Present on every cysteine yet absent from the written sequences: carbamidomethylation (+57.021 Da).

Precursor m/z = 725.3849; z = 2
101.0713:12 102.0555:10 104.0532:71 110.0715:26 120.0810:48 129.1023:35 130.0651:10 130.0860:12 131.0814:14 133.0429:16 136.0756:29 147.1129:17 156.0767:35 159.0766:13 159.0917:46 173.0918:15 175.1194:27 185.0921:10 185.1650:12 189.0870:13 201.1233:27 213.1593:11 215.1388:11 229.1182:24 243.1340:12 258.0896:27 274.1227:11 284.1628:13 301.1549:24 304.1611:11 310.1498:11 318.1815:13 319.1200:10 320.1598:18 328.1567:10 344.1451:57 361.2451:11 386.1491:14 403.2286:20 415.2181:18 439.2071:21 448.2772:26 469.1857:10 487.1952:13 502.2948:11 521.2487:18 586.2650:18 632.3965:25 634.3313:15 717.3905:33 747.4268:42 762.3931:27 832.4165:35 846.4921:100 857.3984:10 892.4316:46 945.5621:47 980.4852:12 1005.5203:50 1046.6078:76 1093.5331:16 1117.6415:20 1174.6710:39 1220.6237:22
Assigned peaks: [(104.05, "immonium M"), (129.10, "y1-H2O"), (130.09, "y1-NH3"), (147.11, "y1"), (258.09, "b3-H2O"), (361.25, "y3"), (386.15, "b5-H2O"), (415.22, "internal-TVVD"), (448.28, "y4"), (487.20, "b6-H2O"), (586.27, "b7-H2O"), (632.40, "y6"), (747.43, "y7"), (846.49, "y8"), (945.56, "y9"), (1046.61, "y10"), (1117.64, "y11"), (1174.67, "y12")]
Proposed sequence: GSMGATVVDALSTLK 99%
Mods: none
Molecular formula: C61H108N16O22S
Explained intensity: 39%
Backbone bonds with an ion: 10 of 14
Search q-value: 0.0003
Protein match: alpha-1,2-Mannosidase (NEMVEDRAFT_v1g112545, A7SBV5)
Position in protein: 40-54
Measured neutral mass: 1448.755 Da
Order not shown by the fragments: G1-M3, A10-L11, T13-L14

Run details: The specimen is from Nematostella vectensis. Proteins were digested with trypsin. The experiment used Q Exactive as its mass spectrometer. Multiply charged fragments may be listed at their singly charged m/z, since the data were charge-deconvoluted.